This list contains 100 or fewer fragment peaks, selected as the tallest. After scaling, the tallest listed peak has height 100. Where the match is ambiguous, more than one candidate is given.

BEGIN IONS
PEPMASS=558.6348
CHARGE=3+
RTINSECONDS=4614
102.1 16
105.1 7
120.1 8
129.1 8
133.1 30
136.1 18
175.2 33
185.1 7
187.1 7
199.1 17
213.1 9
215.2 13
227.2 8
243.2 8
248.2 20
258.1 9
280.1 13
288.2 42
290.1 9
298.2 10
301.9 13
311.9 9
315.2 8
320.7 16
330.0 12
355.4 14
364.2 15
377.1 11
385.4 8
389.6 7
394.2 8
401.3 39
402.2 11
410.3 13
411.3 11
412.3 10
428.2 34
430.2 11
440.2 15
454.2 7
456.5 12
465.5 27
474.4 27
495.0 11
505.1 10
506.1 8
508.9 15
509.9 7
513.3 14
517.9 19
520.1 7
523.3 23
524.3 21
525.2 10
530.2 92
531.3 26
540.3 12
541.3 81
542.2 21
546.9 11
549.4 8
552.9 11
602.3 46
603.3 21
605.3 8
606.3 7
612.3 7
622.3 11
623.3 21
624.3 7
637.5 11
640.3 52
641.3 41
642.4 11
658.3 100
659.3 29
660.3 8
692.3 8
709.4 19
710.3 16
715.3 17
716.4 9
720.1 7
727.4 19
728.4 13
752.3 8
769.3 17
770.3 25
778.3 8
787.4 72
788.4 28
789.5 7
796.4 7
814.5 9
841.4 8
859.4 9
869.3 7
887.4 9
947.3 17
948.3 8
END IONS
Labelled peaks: y1 = 175.2 | y2 = 288.2 | y3 = 401.3 | y4 = 530.2 | y5 = 658.3 | y6 = 787.4 | y6++ = 394.2 | y7 = 947.3 | y7++ = 474.4 | y8++ = 517.9 | b2 = 315.2 | b3 = 428.2 | b4 = 541.3 | b5 = 640.3 | b6 = 727.4 | b6++ = 364.2 | b7 = 887.4 | b10++ = 637.5 | b4-H2O = 523.3 | b5-H2O = 622.3 | b5-NH3 = 623.3 | b6-H2O = 709.4 | b7-H2O = 869.3 | a5 = 612.3 | y4-NH3 or a4 = 513.3 | prec-H2O+++ = 552.9 | y3 isotope = 402.2 | y4 isotope = 531.3 | b4 isotope = 542.2 | b5-NH3 isotope = 624.3 | y5 isotope = 659.3 | y6 isotope = 788.4 | y7 isotope = 948.3
Assignment: EK(cam)LIVSC(cam)EQEILR
Posterior probability: 0.35
Close rivals: (cam)-EKLIVSC(cam)EQEILR (prob. 0.30); E(cam)KLIVSC(cam)EQEILR (prob. 0.10)
Precursor neutral mass: 1672.883 Da

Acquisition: The material is from Mus musculus. Experimental condition: material: cells; treatment: bait: wild-type EGFP-ANKRD11. enzyme=trypsin. Acquired with HCD fragmentation. The fragment scans are low resolution (about ±0.5 m/z).